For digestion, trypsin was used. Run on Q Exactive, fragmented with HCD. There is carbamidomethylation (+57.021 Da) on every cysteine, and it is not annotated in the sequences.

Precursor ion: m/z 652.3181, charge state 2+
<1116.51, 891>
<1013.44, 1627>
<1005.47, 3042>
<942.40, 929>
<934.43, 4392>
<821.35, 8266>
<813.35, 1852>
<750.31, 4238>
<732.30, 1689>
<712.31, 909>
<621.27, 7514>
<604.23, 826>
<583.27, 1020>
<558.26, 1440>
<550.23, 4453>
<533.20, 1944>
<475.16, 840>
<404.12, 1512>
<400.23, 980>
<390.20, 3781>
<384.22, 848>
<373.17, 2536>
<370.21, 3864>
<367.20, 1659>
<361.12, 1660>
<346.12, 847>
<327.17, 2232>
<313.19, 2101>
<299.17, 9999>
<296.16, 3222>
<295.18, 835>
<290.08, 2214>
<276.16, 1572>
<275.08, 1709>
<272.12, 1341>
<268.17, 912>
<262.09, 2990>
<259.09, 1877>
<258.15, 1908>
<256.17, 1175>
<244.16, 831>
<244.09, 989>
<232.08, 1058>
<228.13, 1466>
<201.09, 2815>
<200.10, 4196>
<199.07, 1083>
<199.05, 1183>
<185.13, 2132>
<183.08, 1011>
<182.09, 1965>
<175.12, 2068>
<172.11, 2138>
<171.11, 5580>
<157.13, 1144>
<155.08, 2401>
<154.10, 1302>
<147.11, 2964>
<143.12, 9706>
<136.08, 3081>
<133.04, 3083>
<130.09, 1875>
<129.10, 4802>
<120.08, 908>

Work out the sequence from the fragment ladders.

Precursor (2+) at m/z 652.3181: neutral mass 1302.622 Da.

y-ion series, C-terminus onward, starting at 19.018 (water plus a proton):
y1 147.11: +128.09 = K
y2 276.16: +129.05 = E
y3 390.20: +114.04 = N
y4 550.23: +160.03 = C(+57.02)
y5 621.27: +71.04 = A
y6 750.31: +129.04 = E
y7 821.35: +71.04 = A
y8 934.43: +113.08 = L/I
y9 1005.47: +71.04 = A
Step from the final y ion to the whole peptide (MH+): 298.16 = an unassigned stretch

Starting from a proton (1.007), the b series reads from the N-terminus:
b2 171.11: +170.10 = possibly A + V, or G + L/I
b3 299.17: +128.06 = Q
b4 370.21: +71.04 = A

These steps get as far as (170.10 Da)QALAEACNEK, leaving the gaps open. L is written for L/I.

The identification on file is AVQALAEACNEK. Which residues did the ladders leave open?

AV accounts for the 170.10 gap (calc. 170.106).
The peptide's calculated mass is 1302.624 Da.

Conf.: confident, 99%
Annotation: 129.10 (y1-18), 130.09 (y1-17), 133.04 (imm(C(cam))), 143.12 (a2), 147.11 (y1), 157.13 (int AL-28), 171.11 (b2), 172.11 (int QA-28), 183.08 (int AE-18), 185.13 (int AL), 200.10 (int QA), 201.09 (int AE), 228.13 (int VQ), 232.08 (int AC), 244.09 (int NE), 256.17 (int ALA), 258.15 (y2-18), 272.12 (int AEA), 275.08 (int CN), 276.16 (y2), 299.17 (b3), 313.19 (int QAL), 346.12 (int ACN), 370.21 (b4), 373.17 (y3-17), 384.22 (int QALA), 390.20 (y3), 404.12 (int CNE), 475.16 (int EACN), 533.20 (y4-17), 550.23 (y4), 558.26 (y10-18^2), 604.23 (y5-17), 621.27 (y5), 732.30 (y6-18), 750.31 (y6), 821.35 (y7), 934.43 (y8), 1005.47 (y9), 1116.51 (y10-17)
Probable second peptide in the scan: CEAETEFTCR/2 at m/z 651.76, with 175.12 (y1), 290.08 (b2), 361.12 (b3), 583.27 (y4), 712.31 (y5), 813.35 (y6), 942.40 (y7), 1013.44 (y8)